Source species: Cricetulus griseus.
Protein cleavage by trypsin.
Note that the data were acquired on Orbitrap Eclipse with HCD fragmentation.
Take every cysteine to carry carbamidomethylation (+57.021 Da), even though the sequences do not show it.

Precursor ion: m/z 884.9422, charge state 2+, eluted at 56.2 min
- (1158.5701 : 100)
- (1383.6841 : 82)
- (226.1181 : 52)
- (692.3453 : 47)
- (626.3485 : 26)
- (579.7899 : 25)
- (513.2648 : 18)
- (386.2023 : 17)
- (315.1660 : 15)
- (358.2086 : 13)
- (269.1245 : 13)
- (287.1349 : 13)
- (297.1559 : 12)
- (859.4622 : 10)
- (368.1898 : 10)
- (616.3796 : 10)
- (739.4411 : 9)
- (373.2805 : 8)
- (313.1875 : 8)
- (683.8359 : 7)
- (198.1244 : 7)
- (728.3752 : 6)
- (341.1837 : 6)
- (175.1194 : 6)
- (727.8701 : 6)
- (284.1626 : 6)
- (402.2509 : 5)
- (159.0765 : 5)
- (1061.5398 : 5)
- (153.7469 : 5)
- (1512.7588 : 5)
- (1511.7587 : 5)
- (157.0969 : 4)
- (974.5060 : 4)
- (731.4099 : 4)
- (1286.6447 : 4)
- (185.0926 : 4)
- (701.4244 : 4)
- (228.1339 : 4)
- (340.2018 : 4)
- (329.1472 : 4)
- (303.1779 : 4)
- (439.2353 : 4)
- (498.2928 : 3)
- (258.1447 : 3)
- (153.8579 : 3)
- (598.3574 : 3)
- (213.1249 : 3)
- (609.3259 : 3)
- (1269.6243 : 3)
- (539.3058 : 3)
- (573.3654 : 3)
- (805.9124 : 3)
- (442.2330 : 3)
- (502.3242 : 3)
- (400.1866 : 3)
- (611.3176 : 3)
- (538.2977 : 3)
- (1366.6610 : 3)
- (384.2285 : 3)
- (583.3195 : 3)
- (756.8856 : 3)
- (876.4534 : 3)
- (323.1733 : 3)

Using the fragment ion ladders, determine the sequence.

The precursor sits at m/z 884.9422 with charge 2+, so the neutral mass is 1767.870 Da.

We read the y series from the C-terminus, starting from water plus a proton (19.018):
y1 175.1194: +156.1016 = R
y2 303.1779: +128.0585 = Q
y3 402.2509: +99.0730 = V
y5 616.3796: +214.1287 = a mass that would fit L/I + T
y6 731.4099: +115.0303 = D
y7 859.4622: +128.0523 = Q
y8 974.5060: +115.0438 = D
y9 1061.5398: +87.0338 = S
y11 1286.6447: +225.1049 = a mass that would fit P + Q
y12 1383.6841: +97.0394 = P
y? 1511.7587: +128.0746 = a mass that would fit Q, or A + G
Mass difference, last y ion to MH+: 257.12 = a mass that would fit A + W, or E + K, or E + Q

b ions in order from the N-terminus, measured from a proton (1.007):
b2 159.0765: +158.0692 = a mass that would fit A + S, or G + T
b3 258.1447: +99.0682 = V
b4 315.1660: +57.0213 = G
b5 386.2023: +71.0363 = A
b7 611.3176: +225.1153 = a mass that would fit P + Q

From b 611.3176, y 1286.6447 and the neutral mass: 128.08 = Q
From b 611.3176, y 1061.5398 and the neutral mass: 97.03 = P

From these steps alone: <gap 158.0692>VGAPQPSDQD<gap 214.1287>VQR.

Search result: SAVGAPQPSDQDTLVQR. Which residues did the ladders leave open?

- SA: calculated 158.069, observed 158.0692
- TL: calculated 214.132, observed 214.1287
Peptide mass: 1767.875 Da (calculated).

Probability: 99%
Assignments:
internal-VG 157.0969
b2 159.0765
y1 175.1194
internal-PS 185.0926
internal-PQ-CO 198.1244
internal-PQ 226.1181
internal-VQ 228.1339
b3 258.1447
b4-H2O 297.1559
y2 303.1779
b4 315.1660
internal-PQP 323.1733
a5 358.2086
b5-H2O 368.1898
b5 386.2023
y3 402.2509
y10^2 579.7899
a7 583.3195
y5-H2O 598.3574
b7 611.3176
y5 616.3796
y12-NH3^2 683.8359
y12^2 692.3453
y13^2 727.8701
y13^2 M+1 728.3752
y6 731.4099
y15^2 805.9124
y7 859.4622
y8 974.5060
y9 1061.5398
y10 1158.5701
y11-NH3 1269.6243
y11 1286.6447
y12-NH3 1366.6610
y12 1383.6841
y14 1511.7587
y14 M+1 1512.7588